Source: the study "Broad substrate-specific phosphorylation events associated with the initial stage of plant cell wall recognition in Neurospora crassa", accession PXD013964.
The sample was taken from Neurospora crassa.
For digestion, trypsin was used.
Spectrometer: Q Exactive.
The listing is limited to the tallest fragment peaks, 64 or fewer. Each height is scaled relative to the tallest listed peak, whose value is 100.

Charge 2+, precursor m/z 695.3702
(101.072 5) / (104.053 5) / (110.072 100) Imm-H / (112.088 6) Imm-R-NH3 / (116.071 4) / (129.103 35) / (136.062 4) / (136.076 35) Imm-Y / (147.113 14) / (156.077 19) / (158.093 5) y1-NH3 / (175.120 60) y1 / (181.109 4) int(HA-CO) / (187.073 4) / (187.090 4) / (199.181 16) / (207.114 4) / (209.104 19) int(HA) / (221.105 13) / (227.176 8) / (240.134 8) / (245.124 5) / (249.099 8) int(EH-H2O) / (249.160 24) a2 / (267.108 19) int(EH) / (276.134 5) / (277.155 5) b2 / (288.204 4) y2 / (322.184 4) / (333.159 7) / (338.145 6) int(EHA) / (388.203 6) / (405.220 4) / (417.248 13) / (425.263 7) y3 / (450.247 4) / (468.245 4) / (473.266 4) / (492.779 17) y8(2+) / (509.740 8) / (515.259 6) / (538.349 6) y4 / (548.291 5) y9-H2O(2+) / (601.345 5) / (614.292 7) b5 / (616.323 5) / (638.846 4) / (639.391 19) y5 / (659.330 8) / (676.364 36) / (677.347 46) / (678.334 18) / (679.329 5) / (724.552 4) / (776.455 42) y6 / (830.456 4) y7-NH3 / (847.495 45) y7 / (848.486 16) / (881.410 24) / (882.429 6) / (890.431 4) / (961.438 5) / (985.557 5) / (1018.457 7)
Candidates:
  LYEHAHTLHIR - almost certain
Elemental formula: C63H96N20O16 | Error: -3.9 ppm | Share of listed intensity explained: 52% | Backbone bonds with an ion: 9 of 10